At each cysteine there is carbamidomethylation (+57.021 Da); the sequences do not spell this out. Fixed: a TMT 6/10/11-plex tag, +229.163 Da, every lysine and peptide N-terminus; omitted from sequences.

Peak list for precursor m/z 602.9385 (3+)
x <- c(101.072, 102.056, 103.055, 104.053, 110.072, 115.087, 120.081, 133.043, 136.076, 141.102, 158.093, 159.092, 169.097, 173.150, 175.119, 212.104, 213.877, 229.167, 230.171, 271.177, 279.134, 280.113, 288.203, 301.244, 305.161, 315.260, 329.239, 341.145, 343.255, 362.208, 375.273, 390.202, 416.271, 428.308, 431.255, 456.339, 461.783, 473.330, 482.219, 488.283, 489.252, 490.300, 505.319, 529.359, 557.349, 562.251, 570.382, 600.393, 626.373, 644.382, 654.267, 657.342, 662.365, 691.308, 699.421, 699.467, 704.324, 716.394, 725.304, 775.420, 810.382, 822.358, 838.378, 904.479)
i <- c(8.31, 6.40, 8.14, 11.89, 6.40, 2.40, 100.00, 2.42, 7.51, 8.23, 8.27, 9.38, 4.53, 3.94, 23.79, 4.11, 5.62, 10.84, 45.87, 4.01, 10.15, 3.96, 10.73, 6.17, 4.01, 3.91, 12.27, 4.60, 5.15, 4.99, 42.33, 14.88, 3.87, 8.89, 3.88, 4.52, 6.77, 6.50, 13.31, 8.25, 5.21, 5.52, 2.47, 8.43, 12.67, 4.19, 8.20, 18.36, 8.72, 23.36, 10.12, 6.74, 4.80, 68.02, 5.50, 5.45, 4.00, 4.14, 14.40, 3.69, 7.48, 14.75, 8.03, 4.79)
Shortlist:
#1 CWDFFPAGDCFR 0.99
Mods: only the fixed ones | Calculated monoisotopic mass: 1805.7857 Da | Matched intensity: 51% | Bond coverage: 8 of 11 | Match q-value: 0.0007 | Residues the ladder does not order: W2-D3, G8-D9, C10-F11
Peaks accounted for: {"120.081": "imm(F)", "133.043": "imm(C(cam))", "141.102": "int(PA-CO)", "158.093": "y(1)-NH3", "159.092": "imm(W)", "169.097": "int(PA)", "175.119": "y(1)", "230.171": "tag ion", "305.161": "y(2)-NH3", "341.145": "int(PAGD)", "362.208": "a(1)", "390.202": "b(1)", "482.219": "y(3)", "654.267": "y(5)", "691.308": "b(3)", "725.304": "y(6)", "810.382": "a(4)", "822.358": "y(7)", "838.378": "b(4)"}

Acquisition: The specimen is from Mus musculus. Experimental condition: material: skeletal muscle. Protease: trypsin. Source instrument: Q Exactive HF.